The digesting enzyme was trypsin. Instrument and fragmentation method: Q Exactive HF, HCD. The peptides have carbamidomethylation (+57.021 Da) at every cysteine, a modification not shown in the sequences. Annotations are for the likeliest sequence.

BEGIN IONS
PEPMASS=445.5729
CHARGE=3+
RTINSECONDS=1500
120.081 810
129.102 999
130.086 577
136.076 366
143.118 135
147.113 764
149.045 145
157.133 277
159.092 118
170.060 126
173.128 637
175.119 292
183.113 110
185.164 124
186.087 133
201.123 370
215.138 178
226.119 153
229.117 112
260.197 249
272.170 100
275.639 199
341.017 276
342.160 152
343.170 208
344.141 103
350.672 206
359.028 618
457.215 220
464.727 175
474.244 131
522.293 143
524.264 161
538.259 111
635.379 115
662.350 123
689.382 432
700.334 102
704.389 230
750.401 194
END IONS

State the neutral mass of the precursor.
With 1.00728 as the proton mass, (m/z − 1.00728) × 3 = 1333.697 Da.

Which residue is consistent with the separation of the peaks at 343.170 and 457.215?
Observed difference: 114.045. Matching residue: asparagine (N). Residue mass: 114.043.

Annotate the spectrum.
[(147.113, "y1 +K"), (260.197, "y2 +I"), (522.293, "y4 +DF"), (635.379, "y5 +L"), (750.401, "y6 +D"), (343.170, "b3 +RGE"), (457.215, "b4 +N"), (700.334, "b6 +KD"), (350.672, "b6^2+"), (464.727, "b8^2+ +LD"), (538.259, "b9^2+ +F"), (129.102, "y1-18"), (130.086, "y1-17"), (342.160, "b6-17^2+"), (120.081, "immonium F")]

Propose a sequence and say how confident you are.
RGENKDLDFIK (prob. 99%)

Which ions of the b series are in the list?
b3, b4, b6, b8 and b9.